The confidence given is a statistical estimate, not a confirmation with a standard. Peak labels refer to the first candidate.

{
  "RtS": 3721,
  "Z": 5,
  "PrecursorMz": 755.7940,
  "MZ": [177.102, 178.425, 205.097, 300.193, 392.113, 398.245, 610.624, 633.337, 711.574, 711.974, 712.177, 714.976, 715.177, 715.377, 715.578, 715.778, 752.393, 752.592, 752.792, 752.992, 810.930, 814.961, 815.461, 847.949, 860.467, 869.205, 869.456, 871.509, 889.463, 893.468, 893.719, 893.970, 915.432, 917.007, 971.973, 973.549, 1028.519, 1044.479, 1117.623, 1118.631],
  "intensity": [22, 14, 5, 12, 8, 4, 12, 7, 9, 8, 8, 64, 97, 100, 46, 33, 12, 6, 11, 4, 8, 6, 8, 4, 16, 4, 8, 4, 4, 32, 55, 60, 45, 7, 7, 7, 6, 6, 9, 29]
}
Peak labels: y9 at 1044.479, y16^2+ at 915.432, y16^3+ at 610.624, y17^2+ +L at 971.973, y18^2+ +L at 1028.519, y33^5+ at 714.976, b2 +GF at 205.097, b16^2+ at 810.930, b17^2+ +V at 860.467, b18^2+ +L at 917.007, b19^2+ +L at 973.549, a2 at 177.102, prec-NH3^5+ at 752.393, y33^5+ M+1 at 715.177, y33^5+ M+2 at 715.377, y33^5+ M+3 at 715.578, prec-NH3^5+ M+1 at 752.592, prec-NH3^5+ M+2 at 752.792, prec-NH3^5+ M+3 at 752.992
Top candidate: GFPSVLRGGKYAATSQVLLPSKDVMQGTDEHVVC[Carbamidomethyl]K - 0.60

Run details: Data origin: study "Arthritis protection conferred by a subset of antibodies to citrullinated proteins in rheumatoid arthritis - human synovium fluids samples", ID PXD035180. This one is from Homo sapiens. Recorded for this sample: material: synovial fluid, immunoprecipitated; clinical group: rheumatoid arthritis. The sample was digested using trypsin. Instrument = Orbitrap Fusion Lumos; fragmentation = HCD.